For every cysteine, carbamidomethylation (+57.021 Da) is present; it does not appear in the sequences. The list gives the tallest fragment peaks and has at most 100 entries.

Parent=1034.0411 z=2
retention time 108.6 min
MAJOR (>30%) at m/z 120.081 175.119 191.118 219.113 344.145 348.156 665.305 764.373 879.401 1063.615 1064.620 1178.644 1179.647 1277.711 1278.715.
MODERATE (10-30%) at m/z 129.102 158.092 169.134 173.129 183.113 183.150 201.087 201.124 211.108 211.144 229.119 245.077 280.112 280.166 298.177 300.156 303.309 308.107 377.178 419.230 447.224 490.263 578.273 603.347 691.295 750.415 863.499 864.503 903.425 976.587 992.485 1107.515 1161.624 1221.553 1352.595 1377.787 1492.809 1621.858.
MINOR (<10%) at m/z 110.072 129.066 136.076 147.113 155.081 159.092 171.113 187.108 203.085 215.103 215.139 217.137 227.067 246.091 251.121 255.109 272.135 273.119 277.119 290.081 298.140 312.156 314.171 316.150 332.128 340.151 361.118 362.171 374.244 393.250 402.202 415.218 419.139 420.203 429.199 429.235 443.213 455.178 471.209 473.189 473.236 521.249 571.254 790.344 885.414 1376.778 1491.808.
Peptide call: FAEVEDVVN(+0.98)SILFLLSDR
Assignment confidence: firm, 99%
Chemical formula: C94H147N21O31
Mass error: +5.1 ppm
Explained intensity: 58%
Backbone bonds with an ion: 15 of 17
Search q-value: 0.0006
Protein: Carbonyl reductase [NADPH] 2 (Cbr2, P08074)
Protein positions: 209-226
Taxon: Mus musculus
Measured neutral mass: 2066.068 Da
Order not shown by the fragments: F1-A2, S16-D17
Annotation:
m/z 120.081: Imm-F
m/z 158.092: y1-NH3
m/z 175.119: y1
m/z 191.118: a2
m/z 219.113: b2
m/z 272.135: y2-H2O
m/z 273.119: y2-NH3
m/z 298.140: internal N(+0.98)SI-H2O
m/z 300.156: internal AEV
m/z 314.171: internal DVV
m/z 316.150: internal N(+0.98)SI
m/z 344.145: internal VED
m/z 348.156: b3
m/z 374.244: internal ILF
m/z 377.178: y3
m/z 415.218: internal VN(+0.98)SI
m/z 419.230: a4
m/z 429.199: internal AEVE
m/z 429.235: internal N(+0.98)SIL
m/z 443.213: internal VEDV
m/z 447.224: b4
m/z 473.189: internal EVED
m/z 473.236: y4-NH3
m/z 490.263: y4
m/z 603.347: y5
m/z 691.295: b6
m/z 750.415: y6
m/z 863.499: y7
m/z 976.587: y8
m/z 1063.615: y9
m/z 1064.620: y9 13C
m/z 1161.624: y10-NH3
m/z 1178.644: y10
m/z 1179.647: y10 13C
m/z 1277.711: y11
m/z 1278.715: y11 13C
m/z 1376.778: y12
m/z 1377.787: y12 13C
m/z 1491.808: y13

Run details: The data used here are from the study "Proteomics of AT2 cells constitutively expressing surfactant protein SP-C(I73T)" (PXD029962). The sample material stems from Mus musculus. Conditions of this sample: strain: C57BL/6J; material: isolated lung alveolar type 2 cells; genotype: Sftpc I73T knock-in with Emc3 deletion in AT2 cells (I73T/CreERT;Emc3 flox/flox). Enzyme used for proteolysis: trypsin. These are HCD spectra acquired on Q Exactive HF.